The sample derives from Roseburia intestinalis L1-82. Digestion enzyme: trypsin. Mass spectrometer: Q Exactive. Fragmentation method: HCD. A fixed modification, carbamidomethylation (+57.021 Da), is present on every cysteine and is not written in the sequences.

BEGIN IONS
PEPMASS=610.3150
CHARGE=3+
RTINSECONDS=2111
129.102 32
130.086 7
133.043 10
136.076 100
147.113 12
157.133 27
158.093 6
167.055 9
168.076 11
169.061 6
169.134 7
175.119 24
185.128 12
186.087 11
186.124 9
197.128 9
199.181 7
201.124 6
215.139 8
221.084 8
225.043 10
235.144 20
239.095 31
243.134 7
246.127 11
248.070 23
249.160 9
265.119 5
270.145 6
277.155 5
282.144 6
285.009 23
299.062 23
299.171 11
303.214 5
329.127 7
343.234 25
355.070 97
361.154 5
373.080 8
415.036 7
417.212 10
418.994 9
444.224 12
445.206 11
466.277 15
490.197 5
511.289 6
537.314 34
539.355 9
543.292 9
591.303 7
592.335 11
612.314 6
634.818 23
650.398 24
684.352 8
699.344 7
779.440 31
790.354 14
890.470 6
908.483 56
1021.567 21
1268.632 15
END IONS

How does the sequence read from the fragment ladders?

The precursor ion at m/z 610.3150 carries charge 3+, so its neutral mass is 1827.923 Da.

y series, reading in from the C-terminus, initial value water plus a proton (19.018):
y1 175.119: +156.101 = R
y2 303.214: +128.095 = K
y3 466.277: +163.063 = Y
y4 537.314: +71.037 = A
y5 650.398: +113.084 = L/I
y6 779.440: +129.042 = E
y7 908.483: +129.043 = E
y8 1021.567: +113.084 = L/I
y10 1268.632: +247.065 = a mass that would fit C(+57.02) + S
From the last y ion to the whole peptide (MH+): 560.30 = a gap, not read here

b series, reading in from the N-terminus, initial value a proton (1.007):
b2 186.087: +185.080 = a mass that would fit A + N, or G + Q
b3 299.171: +113.084 = L/I

Between the cleavages of b 299.171 and y 1268.632, by the precursor mass: 262.13 = a mass that would fit V + Y

Combined: (185.080 Da)L(262.13 Da)(247.065 Da)LEELAYKR. These steps give only the mass of each gap. L is written for L/I.

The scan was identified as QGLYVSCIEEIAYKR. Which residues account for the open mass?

185.080 = QG (calculated 185.080)
262.13 = YV (calculated 262.132)
247.065 = SC[Carbamidomethyl] (calculated 247.063)
Calculated mass 1827.919 Da; observed 1827.923 Da.

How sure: 0.99
Explained peaks: 133.043: immonium C(cam), 136.076: immonium Y, 157.133: int(IA-CO), 158.093: a2, 168.076: b2-H2O, 169.061: b2-NH3, 175.119: y1, 185.128: int(IA), 186.087: b2, 215.139: int(IE-CO), 243.134: int(IE), 248.070: int(SC), 249.160: int(LY-CO), 277.155: int(LY), 282.144: b3-NH3, 299.171: b3, 303.214: y2, 361.154: int(SCI), 444.224: b4-H2O, 445.206: b4-NH3, 466.277: y3, 490.197: int(SCIE), 511.289: y8++, 537.314: y4, 543.292: b5-H2O, 591.303: y9++, 634.818: y10++, 650.398: y5, 684.352: y11++, 779.440: y6, 790.354: b7-H2O, 890.470: y7-H2O, 908.483: y7, 1021.567: y8, 1268.632: y10